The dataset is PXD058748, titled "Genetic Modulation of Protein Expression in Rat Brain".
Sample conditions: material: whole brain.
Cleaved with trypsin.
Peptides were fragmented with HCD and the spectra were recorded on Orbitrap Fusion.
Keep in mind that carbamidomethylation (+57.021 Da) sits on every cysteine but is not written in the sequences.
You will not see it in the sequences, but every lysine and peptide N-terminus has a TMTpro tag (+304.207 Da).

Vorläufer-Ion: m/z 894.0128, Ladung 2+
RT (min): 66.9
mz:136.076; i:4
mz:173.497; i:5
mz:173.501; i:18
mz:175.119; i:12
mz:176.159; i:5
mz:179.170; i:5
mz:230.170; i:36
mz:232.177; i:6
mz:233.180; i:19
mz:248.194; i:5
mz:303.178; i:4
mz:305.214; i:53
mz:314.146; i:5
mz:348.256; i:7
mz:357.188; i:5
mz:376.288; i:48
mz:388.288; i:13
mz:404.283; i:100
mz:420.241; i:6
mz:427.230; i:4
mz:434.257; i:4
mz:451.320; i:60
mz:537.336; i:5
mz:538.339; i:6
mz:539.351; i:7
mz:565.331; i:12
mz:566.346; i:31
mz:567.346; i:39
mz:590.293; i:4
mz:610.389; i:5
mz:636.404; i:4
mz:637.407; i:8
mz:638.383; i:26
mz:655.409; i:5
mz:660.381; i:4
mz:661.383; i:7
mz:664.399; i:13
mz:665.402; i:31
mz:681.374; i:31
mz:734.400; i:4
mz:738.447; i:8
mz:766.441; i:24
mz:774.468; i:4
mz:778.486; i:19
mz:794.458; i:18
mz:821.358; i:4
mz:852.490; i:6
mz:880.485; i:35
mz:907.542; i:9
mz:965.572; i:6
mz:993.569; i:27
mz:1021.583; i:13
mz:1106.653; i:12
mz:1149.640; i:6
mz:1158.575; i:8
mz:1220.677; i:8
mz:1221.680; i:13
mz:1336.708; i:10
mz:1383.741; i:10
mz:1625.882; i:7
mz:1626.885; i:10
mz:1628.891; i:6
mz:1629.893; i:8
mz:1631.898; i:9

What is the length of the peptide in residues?
Length: 10 residues.

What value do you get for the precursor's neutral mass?
The m/z less the proton mass (1.00728), all multiplied by 2, is 1786.011 Da.

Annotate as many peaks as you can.
* 451.320 = y1 +K
* 566.346 = y2 +D
* 681.374 = y3 +D
* 794.458 = y4 +I
* 907.542 = y5 +L
* 1021.583 = y6 +N
* 1149.640 = y7 +Q
* 1220.677 = y8 +A
* 1383.741 = y9 +Y
* 404.283 = b1 +V
* 567.346 = b2 +Y
* 638.383 = b3 +A
* 766.441 = b4 +Q
* 880.485 = b5 +N
* 993.569 = b6 +L
* 1106.653 = b7 +I
* 1221.680 = b8 +D
* 1336.708 = b9 +D
* 376.288 = a1
* 539.351 = a2
* 610.389 = a3
* 738.447 = a4
* 852.490 = a5
* 965.572 = a6
* 314.146 = internal AQN
* 427.230 = internal AQNL
* 136.076 = imm Y
* 305.214 = intact tag

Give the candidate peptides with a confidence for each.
{"VYAQNLIDDK": 0.99}